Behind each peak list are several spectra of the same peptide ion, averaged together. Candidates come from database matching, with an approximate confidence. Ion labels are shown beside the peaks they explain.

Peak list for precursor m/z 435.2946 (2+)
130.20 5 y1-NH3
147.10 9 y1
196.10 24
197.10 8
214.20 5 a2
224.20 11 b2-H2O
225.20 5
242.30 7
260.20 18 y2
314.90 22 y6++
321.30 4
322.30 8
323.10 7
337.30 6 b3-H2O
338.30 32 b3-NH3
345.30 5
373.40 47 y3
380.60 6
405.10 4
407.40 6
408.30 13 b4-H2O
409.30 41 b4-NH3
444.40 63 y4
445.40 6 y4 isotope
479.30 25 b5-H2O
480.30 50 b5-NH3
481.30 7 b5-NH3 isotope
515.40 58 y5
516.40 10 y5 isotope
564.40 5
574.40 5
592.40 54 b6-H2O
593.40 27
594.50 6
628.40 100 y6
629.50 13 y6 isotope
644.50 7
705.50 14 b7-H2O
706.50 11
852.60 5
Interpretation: QILAALIK (99%)
Modifications: none
Calculated mass: 868.5746 Da
Matched intensity: 80%
Bond coverage: 6 of 7
Order taken from the database: Q1-I2

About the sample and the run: The sample derives from Escherichia coli. Ion dissociation was performed by CID. Low-resolution MS/MS; allow 0.5 m/z on fragment masses.